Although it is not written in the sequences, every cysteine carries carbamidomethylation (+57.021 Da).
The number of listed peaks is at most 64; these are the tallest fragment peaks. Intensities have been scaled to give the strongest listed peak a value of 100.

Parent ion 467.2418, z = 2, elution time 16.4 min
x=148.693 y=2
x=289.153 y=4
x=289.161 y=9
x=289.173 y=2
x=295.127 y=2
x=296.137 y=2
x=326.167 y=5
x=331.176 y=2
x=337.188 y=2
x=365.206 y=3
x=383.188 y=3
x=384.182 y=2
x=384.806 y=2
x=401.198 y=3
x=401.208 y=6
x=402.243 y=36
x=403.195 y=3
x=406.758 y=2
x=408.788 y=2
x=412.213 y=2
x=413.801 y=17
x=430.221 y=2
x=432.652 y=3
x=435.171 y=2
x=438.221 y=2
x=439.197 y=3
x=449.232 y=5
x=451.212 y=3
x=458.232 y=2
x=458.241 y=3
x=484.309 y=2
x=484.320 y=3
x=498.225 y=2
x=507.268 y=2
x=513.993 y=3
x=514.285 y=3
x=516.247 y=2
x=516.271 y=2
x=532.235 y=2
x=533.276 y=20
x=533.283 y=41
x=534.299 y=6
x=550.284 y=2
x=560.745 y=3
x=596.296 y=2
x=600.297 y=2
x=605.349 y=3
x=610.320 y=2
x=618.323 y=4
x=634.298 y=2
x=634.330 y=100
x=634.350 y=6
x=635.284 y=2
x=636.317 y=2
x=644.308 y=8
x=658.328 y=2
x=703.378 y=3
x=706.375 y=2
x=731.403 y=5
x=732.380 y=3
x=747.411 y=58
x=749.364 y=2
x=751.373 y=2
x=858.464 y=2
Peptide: GELTMLGGR
Est. probability: 99%
Could also be: none
Modifications: none
Error: -6.3 ppm
Share of listed intensity explained: 61%
Bonds covered: 5 of 8
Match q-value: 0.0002
Source protein: Single-stranded DNA-binding protein (ssb, Q9A894)
Taxon: Caulobacter vibrioides
Annotation: y3 (289.16), y7-H2O++ (365.21), b4-H2O (383.19), b4 (401.21), y4 (402.24), int TMLG (403.20), y8-NH3++ (430.22), p-H2O++ (458.24), y5-NH3 (516.25), b5 (532.24), y5 (533.28), y6 (634.33), y7 (747.41)

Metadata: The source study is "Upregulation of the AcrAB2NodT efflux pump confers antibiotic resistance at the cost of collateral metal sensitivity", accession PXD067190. The sample is from Caulobacter vibrioides. Sample details: material: whole cells (total protein fraction). Proteolysis: trypsin. The measurements were made on timsTOF Pro.